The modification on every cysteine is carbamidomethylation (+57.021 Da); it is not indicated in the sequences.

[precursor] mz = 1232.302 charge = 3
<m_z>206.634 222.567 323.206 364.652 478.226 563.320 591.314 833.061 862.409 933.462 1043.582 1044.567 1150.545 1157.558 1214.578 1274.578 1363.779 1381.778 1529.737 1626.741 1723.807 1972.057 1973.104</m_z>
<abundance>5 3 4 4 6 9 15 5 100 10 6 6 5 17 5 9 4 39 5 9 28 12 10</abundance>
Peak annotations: 933.46 -> y9+; 1274.58 -> y12+; 1626.74 -> y16+; 1723.81 -> y17+; 862.41 -> y17++; 1157.56 -> y23++; 323.21 -> b3+; 1043.58 -> b11+; 1381.78 -> b15+; 1972.06 -> b21+; 1363.78 -> b15-H2O+; 478.23 -> internal-PPPDA; 563.32 -> internal-PPPSAL; 591.31 -> internal-PPPDAL
Sequence: KPPGTPPPSALPLGAPPPDALPPGPTPEDSPSLETGSR - tentative, 60%
Measured neutral mass: 3693.884 Da

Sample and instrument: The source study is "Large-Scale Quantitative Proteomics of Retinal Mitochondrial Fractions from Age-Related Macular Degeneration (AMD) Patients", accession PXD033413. Taxon: Homo sapiens. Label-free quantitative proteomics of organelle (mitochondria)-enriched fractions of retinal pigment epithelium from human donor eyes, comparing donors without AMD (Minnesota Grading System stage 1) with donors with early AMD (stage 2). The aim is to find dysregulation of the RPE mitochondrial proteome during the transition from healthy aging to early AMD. Sample conditions: material: retinal pigment epithelium, organelle-enriched fraction; clinical group: early AMD (Minnesota Grading System stage 2). Digestion enzyme: trypsin. Acquisition was done on Orbitrap Fusion Lumos.